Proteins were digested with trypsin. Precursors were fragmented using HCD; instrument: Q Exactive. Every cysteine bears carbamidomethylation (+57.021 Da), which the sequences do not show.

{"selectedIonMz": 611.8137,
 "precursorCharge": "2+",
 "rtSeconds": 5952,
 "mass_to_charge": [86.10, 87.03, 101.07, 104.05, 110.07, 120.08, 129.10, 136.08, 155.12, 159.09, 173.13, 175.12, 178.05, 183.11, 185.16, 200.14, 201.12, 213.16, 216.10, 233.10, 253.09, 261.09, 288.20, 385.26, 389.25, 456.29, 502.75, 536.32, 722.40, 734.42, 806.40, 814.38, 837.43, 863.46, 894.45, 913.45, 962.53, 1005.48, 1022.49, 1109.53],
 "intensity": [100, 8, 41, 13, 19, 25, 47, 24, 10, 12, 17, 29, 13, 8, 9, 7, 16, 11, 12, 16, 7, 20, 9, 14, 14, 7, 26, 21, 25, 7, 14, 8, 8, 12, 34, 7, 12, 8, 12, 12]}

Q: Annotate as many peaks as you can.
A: 86.10 -> imm(L/I) | 101.07 -> imm(Q) | 120.08 -> imm(F) | 159.09 -> imm(W) | 173.13 -> a2 | 175.12 -> y1 | 183.11 -> b2-H2O | 201.12 -> b2 | 216.10 -> int. SQ | 288.20 -> y2 | 389.25 -> y3 | 502.75 -> y8-H2O^2 | 536.32 -> y4 | 722.40 -> y5 | 837.43 -> y6 | 894.45 -> y7 | 1005.48 -> y8-NH3 | 1109.53 -> y9

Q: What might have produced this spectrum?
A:
  LSQGDWFTLR	99%

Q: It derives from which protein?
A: Phosphatase PP2A regulatory subunit A/Splicing factor 3B subunit 1-like HEAT repeat domain-containing protein (NEMVEDRAFT_v1g237453, A7SRI7), residues 135 to 144.

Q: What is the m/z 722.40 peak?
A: The peak at m/z 722.40 is y5: the last 5 residues (WFTLR), charge 1+.

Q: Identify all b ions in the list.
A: b2.

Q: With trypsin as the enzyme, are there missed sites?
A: No.